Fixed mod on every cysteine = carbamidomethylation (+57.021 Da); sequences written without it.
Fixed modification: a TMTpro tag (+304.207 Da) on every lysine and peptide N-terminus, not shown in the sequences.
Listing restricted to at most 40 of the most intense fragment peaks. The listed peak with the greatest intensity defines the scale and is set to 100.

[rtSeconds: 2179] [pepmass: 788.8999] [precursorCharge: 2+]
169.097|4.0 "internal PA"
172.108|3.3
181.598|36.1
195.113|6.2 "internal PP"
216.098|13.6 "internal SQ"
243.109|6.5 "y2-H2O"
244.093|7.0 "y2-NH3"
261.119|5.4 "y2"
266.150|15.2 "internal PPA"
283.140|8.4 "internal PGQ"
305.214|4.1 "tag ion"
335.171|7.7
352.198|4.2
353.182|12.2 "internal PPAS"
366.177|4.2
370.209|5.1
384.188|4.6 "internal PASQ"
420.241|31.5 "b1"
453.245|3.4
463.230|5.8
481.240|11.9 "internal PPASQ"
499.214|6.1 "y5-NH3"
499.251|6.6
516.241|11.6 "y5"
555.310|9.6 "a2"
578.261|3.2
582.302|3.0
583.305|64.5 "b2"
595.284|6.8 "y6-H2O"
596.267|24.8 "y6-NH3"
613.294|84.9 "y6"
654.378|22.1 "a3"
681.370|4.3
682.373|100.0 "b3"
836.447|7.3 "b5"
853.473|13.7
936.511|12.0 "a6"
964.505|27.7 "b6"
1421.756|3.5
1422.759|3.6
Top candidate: DYVPGQPPASQN
Match probability: 0.99
Mods: only the fixed ones
Theoretical neutral mass: 1575.7854 Da
Cleavages seen: 7 of 11
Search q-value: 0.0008
Protein match: Bifunctional glutamate/proline--tRNA ligase (Eprs1, Q8CGC7)

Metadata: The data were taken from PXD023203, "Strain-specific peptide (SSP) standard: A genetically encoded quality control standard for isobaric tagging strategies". The sample was taken from Mus musculus. Proteins were digested with trypsin. MS2 spectra: HCD, acquired on Orbitrap Eclipse.